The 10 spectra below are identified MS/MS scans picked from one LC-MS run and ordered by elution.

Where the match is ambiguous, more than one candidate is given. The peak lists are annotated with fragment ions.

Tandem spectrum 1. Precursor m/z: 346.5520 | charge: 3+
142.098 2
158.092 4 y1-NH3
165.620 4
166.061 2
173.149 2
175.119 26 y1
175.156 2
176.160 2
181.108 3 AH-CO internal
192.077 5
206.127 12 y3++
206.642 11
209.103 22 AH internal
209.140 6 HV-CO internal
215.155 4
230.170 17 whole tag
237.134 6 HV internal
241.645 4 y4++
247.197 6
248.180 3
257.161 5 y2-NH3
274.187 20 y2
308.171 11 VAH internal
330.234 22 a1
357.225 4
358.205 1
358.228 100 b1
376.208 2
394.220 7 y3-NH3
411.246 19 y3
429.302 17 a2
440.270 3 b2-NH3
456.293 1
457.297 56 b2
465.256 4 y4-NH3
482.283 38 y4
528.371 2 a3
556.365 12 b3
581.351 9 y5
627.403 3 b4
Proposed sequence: [TMT6plex]-QVVAHVR (very strong, 99%)
Molecular formula: C43[13C]4H81N14[15N]O11
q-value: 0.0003
Protein's organism: Homo sapiens
Neutral mass: 1036.634 Da
Order taken from the database: none

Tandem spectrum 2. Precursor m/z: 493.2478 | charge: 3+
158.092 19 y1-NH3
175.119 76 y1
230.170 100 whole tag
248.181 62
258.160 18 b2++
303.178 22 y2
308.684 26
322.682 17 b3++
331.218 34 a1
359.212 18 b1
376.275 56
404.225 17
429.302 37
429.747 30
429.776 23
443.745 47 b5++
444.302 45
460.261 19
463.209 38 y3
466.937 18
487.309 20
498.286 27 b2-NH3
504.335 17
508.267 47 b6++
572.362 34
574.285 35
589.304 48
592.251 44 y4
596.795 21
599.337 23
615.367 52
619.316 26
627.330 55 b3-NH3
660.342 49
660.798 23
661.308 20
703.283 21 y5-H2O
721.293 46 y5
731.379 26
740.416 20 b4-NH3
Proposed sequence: [TMT6plex]-ERELEEC[Carbamidomethyl]QR (very strong, 99%)
Molecular formula: C56[13C]4H101N18[15N]O22S
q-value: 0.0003
Protein's organism: Homo sapiens
Neutral mass: 1476.722 Da
Order taken from the database: none

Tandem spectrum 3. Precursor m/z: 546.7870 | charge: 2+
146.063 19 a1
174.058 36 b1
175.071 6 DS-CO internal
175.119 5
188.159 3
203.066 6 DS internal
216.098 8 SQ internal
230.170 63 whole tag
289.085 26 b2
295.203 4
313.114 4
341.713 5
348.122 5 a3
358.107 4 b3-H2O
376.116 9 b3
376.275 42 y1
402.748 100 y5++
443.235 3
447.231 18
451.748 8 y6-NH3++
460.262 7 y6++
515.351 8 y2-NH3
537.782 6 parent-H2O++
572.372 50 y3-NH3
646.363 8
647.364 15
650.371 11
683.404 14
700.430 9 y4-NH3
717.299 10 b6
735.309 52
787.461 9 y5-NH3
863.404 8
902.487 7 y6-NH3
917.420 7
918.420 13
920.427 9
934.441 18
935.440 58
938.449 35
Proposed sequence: [Acetyl]-MDSQGRK[TMT6plex] (strong, 90%)
Molecular formula: C41[13C]4H78N13[15N]O15S
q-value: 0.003
Protein's organism: Homo sapiens
Neutral mass: 1091.559 Da
Order taken from the database: Q4-R6

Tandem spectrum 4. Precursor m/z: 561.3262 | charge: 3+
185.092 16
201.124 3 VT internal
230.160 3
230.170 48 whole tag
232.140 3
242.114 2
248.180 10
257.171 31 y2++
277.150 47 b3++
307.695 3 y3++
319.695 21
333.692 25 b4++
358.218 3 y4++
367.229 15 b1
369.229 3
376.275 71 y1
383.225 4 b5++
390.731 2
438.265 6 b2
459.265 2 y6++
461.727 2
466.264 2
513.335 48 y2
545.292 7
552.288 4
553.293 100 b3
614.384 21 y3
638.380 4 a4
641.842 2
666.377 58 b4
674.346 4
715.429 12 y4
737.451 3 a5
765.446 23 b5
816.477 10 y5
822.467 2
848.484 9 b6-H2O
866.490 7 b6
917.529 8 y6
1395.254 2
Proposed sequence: [TMT6plex]-HADIVTTTTHK[TMT6plex] (very strong, 99%)
Molecular formula: C68[13C]8H126N18[15N]2O22
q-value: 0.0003
Protein's organism: Homo sapiens
Neutral mass: 1680.957 Da
Order taken from the database: none

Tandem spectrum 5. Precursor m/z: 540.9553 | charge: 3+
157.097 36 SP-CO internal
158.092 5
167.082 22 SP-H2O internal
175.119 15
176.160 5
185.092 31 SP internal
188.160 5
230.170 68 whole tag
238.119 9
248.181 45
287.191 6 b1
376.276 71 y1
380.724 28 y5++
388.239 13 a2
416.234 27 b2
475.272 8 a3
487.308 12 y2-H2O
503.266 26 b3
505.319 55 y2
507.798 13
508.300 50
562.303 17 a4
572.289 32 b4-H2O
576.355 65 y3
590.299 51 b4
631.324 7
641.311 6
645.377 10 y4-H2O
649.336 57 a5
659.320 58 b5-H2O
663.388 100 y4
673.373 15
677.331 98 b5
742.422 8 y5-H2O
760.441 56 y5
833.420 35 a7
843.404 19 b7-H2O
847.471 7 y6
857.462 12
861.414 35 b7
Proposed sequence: [TMT6plex]-GESSSPSPSAEK[TMT6plex] (very strong, 99%)
Molecular formula: C62[13C]8H115N15[15N]2O26
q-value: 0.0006
Protein's organism: Homo sapiens
Neutral mass: 1619.844 Da
Order taken from the database: none

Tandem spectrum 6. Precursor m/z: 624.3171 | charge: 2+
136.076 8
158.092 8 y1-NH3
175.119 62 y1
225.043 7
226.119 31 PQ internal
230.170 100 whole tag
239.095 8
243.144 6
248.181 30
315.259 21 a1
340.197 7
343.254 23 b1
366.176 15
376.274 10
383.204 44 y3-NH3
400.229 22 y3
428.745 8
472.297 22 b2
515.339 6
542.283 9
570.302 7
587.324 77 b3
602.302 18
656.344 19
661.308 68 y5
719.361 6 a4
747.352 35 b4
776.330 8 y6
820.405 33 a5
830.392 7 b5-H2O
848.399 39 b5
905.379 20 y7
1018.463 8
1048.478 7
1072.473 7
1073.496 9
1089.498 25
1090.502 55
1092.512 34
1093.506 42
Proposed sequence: [TMT6plex]-LEDC[Carbamidomethyl]TPQR (very strong, 99%)
Molecular formula: C48[13C]4H87N14[15N]O18S
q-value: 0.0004
Protein's organism: Homo sapiens
Neutral mass: 1246.620 Da
Order taken from the database: P6-Q7

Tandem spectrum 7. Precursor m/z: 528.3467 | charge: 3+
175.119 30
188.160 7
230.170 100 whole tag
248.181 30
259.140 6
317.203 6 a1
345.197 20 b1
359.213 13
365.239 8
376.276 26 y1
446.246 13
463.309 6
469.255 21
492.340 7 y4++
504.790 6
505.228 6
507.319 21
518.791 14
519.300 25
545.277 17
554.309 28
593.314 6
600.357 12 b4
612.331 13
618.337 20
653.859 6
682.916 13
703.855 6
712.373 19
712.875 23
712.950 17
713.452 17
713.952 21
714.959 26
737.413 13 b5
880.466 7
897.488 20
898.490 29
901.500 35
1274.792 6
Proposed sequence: [TMT6plex]-DIAAHIK[TMT6plex]K[TMT6plex] (strong, 85%)
Molecular formula: C64[13C]12H130N15[15N]3O17
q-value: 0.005
Protein's organism: Homo sapiens
Neutral mass: 1582.018 Da
Order taken from the database: I2-A4, I6-K7

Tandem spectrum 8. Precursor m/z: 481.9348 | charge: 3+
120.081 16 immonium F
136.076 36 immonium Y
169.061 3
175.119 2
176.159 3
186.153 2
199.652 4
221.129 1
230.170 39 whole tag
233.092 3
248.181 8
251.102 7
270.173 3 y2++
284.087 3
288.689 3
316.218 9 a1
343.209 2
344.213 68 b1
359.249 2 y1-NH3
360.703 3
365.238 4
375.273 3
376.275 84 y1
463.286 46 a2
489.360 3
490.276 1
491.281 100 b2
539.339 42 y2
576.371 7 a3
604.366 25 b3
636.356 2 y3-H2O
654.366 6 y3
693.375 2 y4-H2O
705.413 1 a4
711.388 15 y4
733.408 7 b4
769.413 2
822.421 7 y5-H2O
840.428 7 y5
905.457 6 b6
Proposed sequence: [TMT6plex]-NFIEGDYK[TMT6plex] (very strong, 99%)
Molecular formula: C61[13C]8H104N12[15N]2O19
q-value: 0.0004
Protein's organism: Homo sapiens
Neutral mass: 1442.783 Da
Order taken from the database: none

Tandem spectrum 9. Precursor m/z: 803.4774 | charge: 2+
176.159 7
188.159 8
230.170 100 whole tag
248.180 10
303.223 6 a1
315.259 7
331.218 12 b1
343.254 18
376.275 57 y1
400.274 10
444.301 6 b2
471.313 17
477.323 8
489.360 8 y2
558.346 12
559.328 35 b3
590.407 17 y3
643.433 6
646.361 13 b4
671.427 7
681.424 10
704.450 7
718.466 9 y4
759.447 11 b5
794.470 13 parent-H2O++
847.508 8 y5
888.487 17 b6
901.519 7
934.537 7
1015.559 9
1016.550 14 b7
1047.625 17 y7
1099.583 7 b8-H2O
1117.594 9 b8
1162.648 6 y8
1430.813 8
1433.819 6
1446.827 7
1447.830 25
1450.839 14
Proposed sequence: [TMT6plex]-TLDSLEQTIK[TMT6plex] (very strong, 99%)
Molecular formula: C65[13C]8H126N14[15N]2O23
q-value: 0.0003
Protein's organism: Homo sapiens
Neutral mass: 1604.940 Da
Order taken from the database: none

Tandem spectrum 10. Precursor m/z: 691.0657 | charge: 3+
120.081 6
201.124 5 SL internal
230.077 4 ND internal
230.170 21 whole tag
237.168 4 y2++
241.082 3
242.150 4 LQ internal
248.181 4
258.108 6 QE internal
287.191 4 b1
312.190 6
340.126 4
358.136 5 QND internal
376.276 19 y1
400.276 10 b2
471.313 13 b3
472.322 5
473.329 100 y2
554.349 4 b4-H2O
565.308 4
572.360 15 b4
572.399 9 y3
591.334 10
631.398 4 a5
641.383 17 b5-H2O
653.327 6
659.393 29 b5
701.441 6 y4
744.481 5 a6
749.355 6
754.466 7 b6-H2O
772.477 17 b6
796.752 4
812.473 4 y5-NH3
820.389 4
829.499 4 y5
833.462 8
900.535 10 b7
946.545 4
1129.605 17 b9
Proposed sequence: [TMT6plex]-GLATSLQNDLQEVPK[TMT6plex] (very strong, 99%)
Molecular formula: C85[13C]8H157N21[15N]2O29
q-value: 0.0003
Protein's organism: Homo sapiens
Neutral mass: 2070.175 Da
Order taken from the database: N8-D9

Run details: Sample organism: Homo sapiens. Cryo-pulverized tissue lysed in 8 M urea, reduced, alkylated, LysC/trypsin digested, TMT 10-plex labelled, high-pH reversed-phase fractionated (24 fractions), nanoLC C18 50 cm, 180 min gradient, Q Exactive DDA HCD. Sample details: material: lung tissue; clinical group: never-smoker lung adenocarcinoma without EGFR or ALK alteration; extract: tryptic peptides, high-pH reversed-phase fraction, global proteome; fraction: 18. The peptides come from proteins digested with trypsin. MS instrument: Q Exactive | fragmentation: HCD.